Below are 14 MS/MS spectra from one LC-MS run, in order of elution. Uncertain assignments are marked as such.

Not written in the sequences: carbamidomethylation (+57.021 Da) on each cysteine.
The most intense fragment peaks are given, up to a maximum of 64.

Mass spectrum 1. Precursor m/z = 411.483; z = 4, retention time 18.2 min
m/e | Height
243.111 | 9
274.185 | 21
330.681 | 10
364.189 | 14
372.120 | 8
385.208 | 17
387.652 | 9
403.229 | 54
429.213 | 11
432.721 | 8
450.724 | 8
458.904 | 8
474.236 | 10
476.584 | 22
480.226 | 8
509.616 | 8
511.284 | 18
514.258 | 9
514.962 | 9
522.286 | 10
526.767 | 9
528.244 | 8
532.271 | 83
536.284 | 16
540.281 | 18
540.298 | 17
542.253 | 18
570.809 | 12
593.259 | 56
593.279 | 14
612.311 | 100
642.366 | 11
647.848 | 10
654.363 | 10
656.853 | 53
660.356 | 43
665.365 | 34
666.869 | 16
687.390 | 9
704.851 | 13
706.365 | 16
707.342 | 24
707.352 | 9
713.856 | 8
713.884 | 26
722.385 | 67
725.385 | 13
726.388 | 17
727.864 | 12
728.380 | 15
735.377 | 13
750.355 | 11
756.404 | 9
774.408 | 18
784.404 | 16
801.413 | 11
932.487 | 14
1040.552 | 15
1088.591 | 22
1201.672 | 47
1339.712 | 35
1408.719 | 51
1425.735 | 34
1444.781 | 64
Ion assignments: 274.185 = y2 | 403.229 = y3 | 532.271 = y4 | 660.356 = y5 | 330.681 = y5^2 | 774.408 = y6 | 932.487 = y8 | 1088.591 = y9 | 1201.672 = y10 | 665.365 = y11^2 | 722.385 = y12^2 | 514.258 = y4-H2O | 642.366 = y5-H2O | 756.404 = y6-H2O | 536.284 = y9-NH3^2 | 656.853 = y11-NH3^2 | 1425.735 = y12-H2O | 713.884 = y12-NH3^2 | 725.385 = b13-H2O^2
Match: VVNQIRGTNKQ[Deamidated]EVR with an M+1 precursor
Confidence: 0.90
Molecular formula: C68H120N24O23
Explained intensity: 42%
Backbone bonds with an ion: 10 of 13
Neutral mass: 1641.903 Da (M+1 peak)

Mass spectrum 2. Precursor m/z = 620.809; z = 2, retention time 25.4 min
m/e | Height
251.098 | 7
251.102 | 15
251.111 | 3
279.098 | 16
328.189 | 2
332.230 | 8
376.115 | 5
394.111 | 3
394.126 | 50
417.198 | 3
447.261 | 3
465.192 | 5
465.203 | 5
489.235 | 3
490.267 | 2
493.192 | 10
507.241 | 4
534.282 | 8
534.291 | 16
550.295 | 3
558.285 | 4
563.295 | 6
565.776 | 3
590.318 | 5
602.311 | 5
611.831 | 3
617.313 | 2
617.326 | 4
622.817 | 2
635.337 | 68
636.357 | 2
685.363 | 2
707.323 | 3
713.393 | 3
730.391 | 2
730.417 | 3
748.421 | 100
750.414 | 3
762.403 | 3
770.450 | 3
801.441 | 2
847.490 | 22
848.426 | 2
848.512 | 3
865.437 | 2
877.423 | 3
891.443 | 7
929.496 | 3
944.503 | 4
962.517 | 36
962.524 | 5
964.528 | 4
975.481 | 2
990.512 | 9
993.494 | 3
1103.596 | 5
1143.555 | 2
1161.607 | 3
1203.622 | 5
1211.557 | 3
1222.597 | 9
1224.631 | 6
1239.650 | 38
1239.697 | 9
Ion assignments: 332.230 = y3 | 447.261 = y4 | 534.291 = y5 | 635.337 = y6 | 748.421 = y7 | 847.490 = y8 | 962.517 = y9 | 563.295 = y10^2 | 279.098 = b2 | 394.126 = b3 | 493.192 = b4 | 707.323 = b6 | 617.326 = y6-H2O | 730.417 = y7-H2O | 944.503 = y9-H2O | 376.115 = b3-H2O | 251.102 = a2 | 328.189 = N[Deamidated]VL internal | 417.198 = LTSD internal
Match: DYN[Deamidated]VLTSDKGK
Confidence: 0.99
Molecular formula: C53H85N13O21
Explained intensity: 64%
Backbone bonds with an ion: 8 of 10
Neutral mass: 1239.603 Da

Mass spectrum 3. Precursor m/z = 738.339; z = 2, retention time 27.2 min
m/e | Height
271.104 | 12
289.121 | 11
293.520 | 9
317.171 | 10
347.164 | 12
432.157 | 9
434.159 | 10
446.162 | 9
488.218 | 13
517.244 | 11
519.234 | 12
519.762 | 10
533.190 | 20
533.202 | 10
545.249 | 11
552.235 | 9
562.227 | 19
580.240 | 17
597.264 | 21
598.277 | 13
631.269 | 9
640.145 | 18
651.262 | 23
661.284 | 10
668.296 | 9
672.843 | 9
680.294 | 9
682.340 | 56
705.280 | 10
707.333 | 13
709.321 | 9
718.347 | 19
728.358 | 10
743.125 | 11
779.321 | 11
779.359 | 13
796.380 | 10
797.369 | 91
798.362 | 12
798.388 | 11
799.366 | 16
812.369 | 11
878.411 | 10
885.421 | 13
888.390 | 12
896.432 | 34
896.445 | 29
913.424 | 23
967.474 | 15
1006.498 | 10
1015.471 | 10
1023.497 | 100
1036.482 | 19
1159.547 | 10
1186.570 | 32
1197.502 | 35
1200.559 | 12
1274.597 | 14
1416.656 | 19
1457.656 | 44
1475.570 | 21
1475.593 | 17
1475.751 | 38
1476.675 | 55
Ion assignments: 682.340 = y6 | 797.369 = y7 | 896.432 = y8 | 967.474 = y9 | 1274.597 = y12 | 580.240 = b6 | 779.359 = y7-H2O | 878.411 = y8-H2O | 1006.498 = y10-H2O | 271.104 = b3-H2O | 434.159 = b4-H2O | 562.227 = b6-H2O | 661.284 = b7-H2O
Match: NSSYGAVN[Deamidated]GTYDVK
Confidence: 0.90
Molecular formula: C63H94N16O25
Explained intensity: 26%
Backbone bonds with an ion: 5 of 13
Neutral mass: 1474.663 Da

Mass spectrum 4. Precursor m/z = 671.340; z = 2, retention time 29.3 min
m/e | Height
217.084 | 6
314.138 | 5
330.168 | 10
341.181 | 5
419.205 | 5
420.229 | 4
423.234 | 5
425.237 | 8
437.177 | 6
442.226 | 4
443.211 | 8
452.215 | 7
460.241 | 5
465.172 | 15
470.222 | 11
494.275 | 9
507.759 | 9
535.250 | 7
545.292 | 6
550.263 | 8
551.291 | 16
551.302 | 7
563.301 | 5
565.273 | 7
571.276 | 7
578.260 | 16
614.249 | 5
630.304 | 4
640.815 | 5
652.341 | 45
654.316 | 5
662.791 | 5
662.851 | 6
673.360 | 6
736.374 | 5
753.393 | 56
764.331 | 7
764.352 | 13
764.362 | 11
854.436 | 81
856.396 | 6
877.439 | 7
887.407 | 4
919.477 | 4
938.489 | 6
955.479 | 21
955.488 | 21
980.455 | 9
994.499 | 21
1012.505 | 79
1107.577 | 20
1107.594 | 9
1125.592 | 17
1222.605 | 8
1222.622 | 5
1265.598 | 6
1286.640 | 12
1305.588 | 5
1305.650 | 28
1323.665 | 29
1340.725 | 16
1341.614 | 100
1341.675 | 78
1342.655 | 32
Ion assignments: 423.234 = y3 | 494.275 = y4 | 551.291 = y5 | 652.341 = y6 | 753.393 = y7 | 854.436 = y8 | 955.488 = y9 | 1012.505 = y10 | 1125.592 = y11 | 563.301 = y11^2 | 217.084 = b2 | 330.168 = b3 | 736.374 = y7-NH3 | 419.205 = y8-NH3^2 | 994.499 = y10-H2O | 1107.577 = y11-H2O | 1222.605 = y12-H2O | 470.222 = b5-H2O | 571.276 = b6-H2O | 1341.675 = prec
Match: TN[Deamidated]LGTTTTGATFR
Confidence: 0.90
Molecular formula: C56H92N16O22
Explained intensity: 51%
Backbone bonds with an ion: 9 of 12
Neutral mass: 1340.665 Da

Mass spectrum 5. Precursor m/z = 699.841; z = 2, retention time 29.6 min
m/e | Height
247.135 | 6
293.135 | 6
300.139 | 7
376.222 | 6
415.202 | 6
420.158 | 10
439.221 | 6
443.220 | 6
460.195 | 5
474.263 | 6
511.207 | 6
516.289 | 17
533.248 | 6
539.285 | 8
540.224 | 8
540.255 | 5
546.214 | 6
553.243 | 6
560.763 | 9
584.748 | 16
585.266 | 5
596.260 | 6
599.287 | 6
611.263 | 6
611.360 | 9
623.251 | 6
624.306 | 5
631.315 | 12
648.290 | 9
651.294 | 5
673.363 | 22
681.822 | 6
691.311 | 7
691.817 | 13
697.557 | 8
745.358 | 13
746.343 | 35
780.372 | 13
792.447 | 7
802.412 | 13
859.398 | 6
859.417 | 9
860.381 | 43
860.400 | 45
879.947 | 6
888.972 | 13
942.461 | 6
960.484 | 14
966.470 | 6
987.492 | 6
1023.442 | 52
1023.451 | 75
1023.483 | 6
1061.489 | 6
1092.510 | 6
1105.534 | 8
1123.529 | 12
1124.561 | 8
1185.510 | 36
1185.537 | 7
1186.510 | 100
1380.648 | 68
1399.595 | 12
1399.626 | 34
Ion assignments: 516.289 = y4 | 631.315 = y5 | 746.343 = y6 | 860.381 = y7 | 1023.451 = y8 | 1186.510 = y9 | 376.222 = b3 | 539.285 = b4 | 584.748 = y9-H2O^2
Match: LVYYNDN[Deamidated]NNLR
Confidence: 0.90
Molecular formula: C61H91N17O21
Explained intensity: 33%
Backbone bonds with an ion: 6 of 10
Neutral mass: 1397.667 Da

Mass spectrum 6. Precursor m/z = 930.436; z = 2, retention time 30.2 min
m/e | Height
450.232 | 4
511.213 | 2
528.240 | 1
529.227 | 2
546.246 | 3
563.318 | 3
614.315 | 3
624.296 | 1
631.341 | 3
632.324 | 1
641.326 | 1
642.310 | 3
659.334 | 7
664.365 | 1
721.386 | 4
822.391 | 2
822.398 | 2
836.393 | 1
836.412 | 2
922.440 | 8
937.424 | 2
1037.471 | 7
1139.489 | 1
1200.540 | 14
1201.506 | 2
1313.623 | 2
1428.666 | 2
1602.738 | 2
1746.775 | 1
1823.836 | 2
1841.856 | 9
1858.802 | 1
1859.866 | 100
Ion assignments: 450.232 = y4 | 563.318 = y5 | 664.365 = y6 | 721.386 = y7 | 836.412 = y8 | 1428.666 = y13 | 1602.738 = y15 | 1746.775 = y17 | 546.246 = b6 | 659.334 = b7 | 822.398 = b8 | 937.424 = b9 | 1139.489 = b11 | 836.393 = y16-H2O^2 | 528.240 = b6-H2O | 529.227 = b6-NH3 | 641.326 = b7-H2O | 642.310 = b7-NH3 | 631.341 = a7 | 1859.866 = prec
Match: LGSSSNIYN[Deamidated]SDGTLSSTR
Confidence: 0.80
Other contenders: LGSSSNIYNSDGTLSSTR with an M+1 precursor [0.10]; LGSSSN[Deamidated]IYNSDGTLSSTR [0.05]
Neutral mass: 1858.857 Da

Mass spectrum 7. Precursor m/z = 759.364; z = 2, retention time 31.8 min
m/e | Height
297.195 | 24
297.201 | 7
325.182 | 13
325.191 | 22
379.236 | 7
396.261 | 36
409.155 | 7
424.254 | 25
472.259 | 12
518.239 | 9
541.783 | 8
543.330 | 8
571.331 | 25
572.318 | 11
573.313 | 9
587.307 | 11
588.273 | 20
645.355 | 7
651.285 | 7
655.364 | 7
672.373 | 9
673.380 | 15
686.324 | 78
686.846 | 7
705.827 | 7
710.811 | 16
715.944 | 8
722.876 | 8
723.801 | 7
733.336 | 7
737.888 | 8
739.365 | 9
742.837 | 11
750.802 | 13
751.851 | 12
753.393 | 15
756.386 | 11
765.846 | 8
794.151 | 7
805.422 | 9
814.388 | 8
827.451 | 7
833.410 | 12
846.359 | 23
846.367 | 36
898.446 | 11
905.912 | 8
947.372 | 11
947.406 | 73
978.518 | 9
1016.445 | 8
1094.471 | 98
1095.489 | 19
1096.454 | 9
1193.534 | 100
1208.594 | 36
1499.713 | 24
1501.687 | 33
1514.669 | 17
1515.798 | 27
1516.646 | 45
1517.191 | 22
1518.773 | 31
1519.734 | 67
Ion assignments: 518.239 = y4 | 686.324 = y6 | 846.359 = y7 | 947.406 = y8 | 1094.471 = y9 | 1193.534 = y10 | 325.191 = b4 | 424.254 = b5 | 571.331 = b6 | 672.373 = b7 | 588.273 = y10-H2O^2 | 814.388 = b8-H2O | 297.195 = a4 | 396.261 = a5 | 543.330 = a6 | 409.155 = FTC internal
Match: GPAVVFTCPANNN[Deamidated]R
Confidence: 0.45
Other contenders: GPAVVFTCPAN[Deamidated]NNR [0.30]; GPAVVFTCPANN[Deamidated]NR [0.15]
The site of the modification is ambiguous.
Neutral mass: 1516.713 Da

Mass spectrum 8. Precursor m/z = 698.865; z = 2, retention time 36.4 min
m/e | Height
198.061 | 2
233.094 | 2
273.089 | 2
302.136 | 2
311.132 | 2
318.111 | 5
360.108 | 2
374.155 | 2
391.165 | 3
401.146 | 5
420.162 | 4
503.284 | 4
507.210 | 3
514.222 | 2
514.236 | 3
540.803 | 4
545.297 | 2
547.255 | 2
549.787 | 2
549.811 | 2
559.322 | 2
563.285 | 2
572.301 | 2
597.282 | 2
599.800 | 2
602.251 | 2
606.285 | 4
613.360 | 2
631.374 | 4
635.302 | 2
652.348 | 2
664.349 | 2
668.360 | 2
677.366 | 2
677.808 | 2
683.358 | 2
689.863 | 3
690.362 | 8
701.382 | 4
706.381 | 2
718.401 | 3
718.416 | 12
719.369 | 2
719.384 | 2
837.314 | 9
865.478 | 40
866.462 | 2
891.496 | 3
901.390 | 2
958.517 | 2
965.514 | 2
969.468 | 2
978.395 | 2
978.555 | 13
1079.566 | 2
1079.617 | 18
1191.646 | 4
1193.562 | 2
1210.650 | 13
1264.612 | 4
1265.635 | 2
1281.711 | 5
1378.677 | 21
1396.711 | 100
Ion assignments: 503.284 = y4 | 631.374 = y5 | 718.416 = y6 | 865.478 = y7 | 978.555 = y8 | 1079.617 = y9 | 1210.650 = y10 | 1281.711 = y11 | 318.111 = b3 | 701.382 = y6-NH3 | 401.146 = b4-H2O | 514.236 = b5-H2O | 689.863 = prec-H2O^2 | 1396.711 = prec
Match: DAMTIFSKQ[Deamidated]NLK
Confidence: 0.65
Other contenders: DAMTIFSKQN[Deamidated]LK [0.15]
The site of the modification is ambiguous.
Neutral mass: 1395.715 Da

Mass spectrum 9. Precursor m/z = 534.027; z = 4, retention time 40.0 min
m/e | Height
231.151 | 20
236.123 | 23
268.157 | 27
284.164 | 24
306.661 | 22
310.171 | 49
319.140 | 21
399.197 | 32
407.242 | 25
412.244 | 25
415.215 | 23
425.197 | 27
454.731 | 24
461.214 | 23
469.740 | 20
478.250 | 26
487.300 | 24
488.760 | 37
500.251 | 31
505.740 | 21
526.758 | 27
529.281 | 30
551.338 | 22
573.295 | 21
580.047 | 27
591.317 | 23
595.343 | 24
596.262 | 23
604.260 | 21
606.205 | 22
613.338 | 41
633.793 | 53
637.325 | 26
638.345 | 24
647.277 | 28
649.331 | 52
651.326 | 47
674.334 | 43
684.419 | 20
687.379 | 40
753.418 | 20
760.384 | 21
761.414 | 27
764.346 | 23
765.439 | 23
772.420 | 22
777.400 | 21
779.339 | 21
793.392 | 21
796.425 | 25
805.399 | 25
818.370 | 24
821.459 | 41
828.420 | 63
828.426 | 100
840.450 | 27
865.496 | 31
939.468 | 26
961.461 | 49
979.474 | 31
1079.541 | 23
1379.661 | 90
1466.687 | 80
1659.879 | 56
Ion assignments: 399.197 = y3 | 500.251 = y4 | 613.338 = y5 | 828.420 = y7 | 674.334 = b6 | 979.474 = b9 | 469.740 = y8-H2O^2 | 961.461 = b9-H2O
Match: TESKLDFTGVVQNTITN[Deamidated]HK
Confidence: 0.80
Neutral mass: 2132.079 Da

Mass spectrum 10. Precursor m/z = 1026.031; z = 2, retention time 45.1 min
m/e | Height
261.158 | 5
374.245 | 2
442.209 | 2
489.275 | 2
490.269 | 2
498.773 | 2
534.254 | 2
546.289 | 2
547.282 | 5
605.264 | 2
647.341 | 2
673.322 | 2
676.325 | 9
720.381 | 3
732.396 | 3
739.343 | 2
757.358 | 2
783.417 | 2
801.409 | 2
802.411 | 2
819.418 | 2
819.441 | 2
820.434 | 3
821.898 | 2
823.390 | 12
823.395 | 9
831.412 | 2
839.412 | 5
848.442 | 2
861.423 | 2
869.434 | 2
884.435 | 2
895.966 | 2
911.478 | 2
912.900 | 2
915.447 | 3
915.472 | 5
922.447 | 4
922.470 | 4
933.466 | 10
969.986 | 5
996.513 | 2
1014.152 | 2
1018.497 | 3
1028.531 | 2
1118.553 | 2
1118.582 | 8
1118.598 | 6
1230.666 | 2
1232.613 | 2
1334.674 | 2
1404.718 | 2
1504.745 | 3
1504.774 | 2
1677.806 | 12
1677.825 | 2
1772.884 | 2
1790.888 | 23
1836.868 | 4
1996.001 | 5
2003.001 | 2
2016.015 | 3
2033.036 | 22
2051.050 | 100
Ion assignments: 490.269 = y4 | 547.282 = y5 | 676.325 = y6 | 823.395 = y7 | 922.470 = y8 | 1118.582 = y10 | 1232.613 = y11 | 1404.718 = y13 | 1677.806 = y16 | 839.412 = y16^2 | 895.966 = y17^2 | 261.158 = b2 | 374.245 = b3 | 489.275 = b4 | 546.289 = b5 | 647.341 = b6 | 819.418 = b8 | 933.466 = b9 | 1504.774 = b14 | 1790.888 = b17 | 801.409 = b8-H2O | 802.411 = b8-NH3 | 915.447 = b9-H2O | 1772.884 = b17-H2O | 2051.050 = prec
Match: IFIN[Deamidated]GTATNPVVFEGTQNK
Confidence: 0.99
Molecular formula: C92H143N23O30
Explained intensity: 64%
Backbone bonds with an ion: 13 of 18
Neutral mass: 2050.047 Da

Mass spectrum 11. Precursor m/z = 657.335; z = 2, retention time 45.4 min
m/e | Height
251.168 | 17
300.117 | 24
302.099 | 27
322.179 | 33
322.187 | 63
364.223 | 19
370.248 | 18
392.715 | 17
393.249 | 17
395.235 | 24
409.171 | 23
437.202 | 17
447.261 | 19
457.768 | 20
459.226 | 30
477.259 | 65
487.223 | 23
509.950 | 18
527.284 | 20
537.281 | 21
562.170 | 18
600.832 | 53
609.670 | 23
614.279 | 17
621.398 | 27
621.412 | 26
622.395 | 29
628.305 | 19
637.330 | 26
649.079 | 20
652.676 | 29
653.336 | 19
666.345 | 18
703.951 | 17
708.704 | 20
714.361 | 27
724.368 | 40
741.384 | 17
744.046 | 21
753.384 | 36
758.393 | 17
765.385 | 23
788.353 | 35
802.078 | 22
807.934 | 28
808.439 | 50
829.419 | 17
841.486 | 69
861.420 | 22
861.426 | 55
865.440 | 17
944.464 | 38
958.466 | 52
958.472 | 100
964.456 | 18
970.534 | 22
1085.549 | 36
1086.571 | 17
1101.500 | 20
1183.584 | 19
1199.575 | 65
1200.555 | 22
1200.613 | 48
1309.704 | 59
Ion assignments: 395.235 = y3 | 621.398 = y5 | 841.486 = y7 | 970.534 = y8 | 1085.549 = y9 | 1200.555 = y10 | 477.259 = y8-NH3^2 | 788.353 = b7-H2O
Match: LN[Deamidated]N[Deamidated]EGYLIFTK
Confidence: 0.95
Molecular formula: C61H92N12O20
Explained intensity: 16%
Backbone bonds with an ion: 6 of 10
Neutral mass: 1312.655 Da

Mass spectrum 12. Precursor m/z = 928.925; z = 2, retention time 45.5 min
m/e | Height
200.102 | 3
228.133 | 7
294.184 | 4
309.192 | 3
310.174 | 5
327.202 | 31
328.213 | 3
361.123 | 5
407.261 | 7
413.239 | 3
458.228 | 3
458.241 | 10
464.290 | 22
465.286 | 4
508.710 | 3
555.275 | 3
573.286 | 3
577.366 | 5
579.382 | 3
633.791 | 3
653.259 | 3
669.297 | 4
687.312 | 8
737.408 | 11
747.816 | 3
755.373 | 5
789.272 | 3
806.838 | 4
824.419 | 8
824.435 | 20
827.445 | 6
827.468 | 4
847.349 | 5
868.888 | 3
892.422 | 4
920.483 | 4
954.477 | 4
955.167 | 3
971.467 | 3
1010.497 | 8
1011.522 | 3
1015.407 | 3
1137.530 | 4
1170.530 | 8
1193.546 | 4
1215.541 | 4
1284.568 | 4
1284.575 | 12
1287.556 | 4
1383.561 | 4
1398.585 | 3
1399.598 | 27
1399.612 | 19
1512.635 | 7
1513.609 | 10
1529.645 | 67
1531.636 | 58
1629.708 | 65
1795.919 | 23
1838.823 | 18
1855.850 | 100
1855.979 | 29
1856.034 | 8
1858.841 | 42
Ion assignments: 294.184 = y2 | 407.261 = y3 | 464.290 = y4 | 577.366 = y5 | 737.408 = y6 | 824.435 = y7 | 1010.497 = y9 | 1170.530 = y10 | 1284.568 = y11 | 1399.598 = y12 | 1629.708 = y14 | 228.133 = b2 | 327.202 = b3 | 458.241 = b4 | 687.312 = b6 | 847.349 = b7 | 633.791 = y11-H2O^2 | 1512.635 = y13-H2O | 1513.609 = y13-NH3 | 806.838 = y14-NH3^2 | 309.192 = b3-H2O | 310.174 = b3-NH3 | 669.297 = b6-H2O | 1015.407 = b9-H2O
Match: NLVMN[Deamidated]NCGESCIGIFK
Confidence: 0.85
Other contenders: NLVMNN[Deamidated]CGESCIGIFK [0.10]
The site of the modification is ambiguous.
Molecular formula: C77H125N21O26S3
Explained intensity: 37%
Backbone bonds with an ion: 12 of 15
Neutral mass: 1855.835 Da

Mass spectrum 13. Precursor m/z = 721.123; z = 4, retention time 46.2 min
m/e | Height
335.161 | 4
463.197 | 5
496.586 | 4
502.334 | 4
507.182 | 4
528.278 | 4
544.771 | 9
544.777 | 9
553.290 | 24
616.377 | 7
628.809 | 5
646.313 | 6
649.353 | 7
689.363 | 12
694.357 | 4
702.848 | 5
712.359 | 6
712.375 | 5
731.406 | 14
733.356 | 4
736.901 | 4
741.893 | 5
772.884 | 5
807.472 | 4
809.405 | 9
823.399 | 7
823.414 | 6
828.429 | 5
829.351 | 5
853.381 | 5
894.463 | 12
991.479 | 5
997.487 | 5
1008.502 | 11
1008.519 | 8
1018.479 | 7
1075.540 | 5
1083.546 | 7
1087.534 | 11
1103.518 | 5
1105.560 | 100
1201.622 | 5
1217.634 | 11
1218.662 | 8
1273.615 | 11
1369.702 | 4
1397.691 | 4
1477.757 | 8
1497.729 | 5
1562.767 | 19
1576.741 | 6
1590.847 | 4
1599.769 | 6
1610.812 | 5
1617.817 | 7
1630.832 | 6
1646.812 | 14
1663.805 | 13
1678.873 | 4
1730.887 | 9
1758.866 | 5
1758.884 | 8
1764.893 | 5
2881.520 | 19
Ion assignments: 502.334 = y4 | 616.377 = y5 | 731.406 = y6 | 894.463 = y7 | 1008.519 = y8 | 1105.560 = y9 | 553.290 = y9^2 | 1218.662 = y10 | 1477.757 = y13 | 1590.847 = y14 | 463.197 = b3 | 853.381 = b6 | 1103.518 = b8 | 646.313 = b10^2 | 702.848 = b11^2 | 1562.767 = b13 | 1663.805 = b14 | 991.479 = y8-NH3 | 1087.534 = y9-H2O | 544.771 = y9-NH3^2 | 1201.622 = y10-NH3 | 1273.615 = b10-H2O | 772.884 = b13-H2O^2 | 1646.812 = b14-NH3 | 823.399 = b14-H2O^2 | 1758.884 = b15-H2O | 1075.540 = a8 | 507.182 = NYDN internal
Match: FEWFKN[Deamidated]HLTSLTGTLPNYDNNKLK
Confidence: 0.95
Molecular formula: C133H197N33O39
Explained intensity: 59%
Backbone bonds with an ion: 13 of 23
Neutral mass: 2880.463 Da

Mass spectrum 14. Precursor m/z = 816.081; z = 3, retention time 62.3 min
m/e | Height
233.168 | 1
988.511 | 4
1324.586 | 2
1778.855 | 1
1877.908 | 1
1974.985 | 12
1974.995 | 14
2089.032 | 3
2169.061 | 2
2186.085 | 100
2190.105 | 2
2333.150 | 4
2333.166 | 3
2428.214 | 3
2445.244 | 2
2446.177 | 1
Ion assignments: 1324.586 = y11 | 1778.855 = y15 | 1974.985 = y17 | 2089.032 = y18 | 2186.085 = y19 | 2333.150 = y20 | 2169.061 = y19-NH3 | 233.168 = a2
Match: LFPNPVIDILHVTNMTSEDYK
Confidence: 0.90
Molecular formula: C111H172N26O34S
Explained intensity: 80%
Backbone bonds with an ion: 6 of 20
Neutral mass: 2445.221 Da

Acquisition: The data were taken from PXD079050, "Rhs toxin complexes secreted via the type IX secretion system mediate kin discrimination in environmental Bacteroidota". The analysed material came from Chryseobacterium nematophagum. Sample conditions: material: culture supernatant (secreted proteins); genotype: wild type; time: overnight culture; extract: TCA precipitation. The proteins underwent trypsin digestion. Instrument of acquisition: timsTOF HT.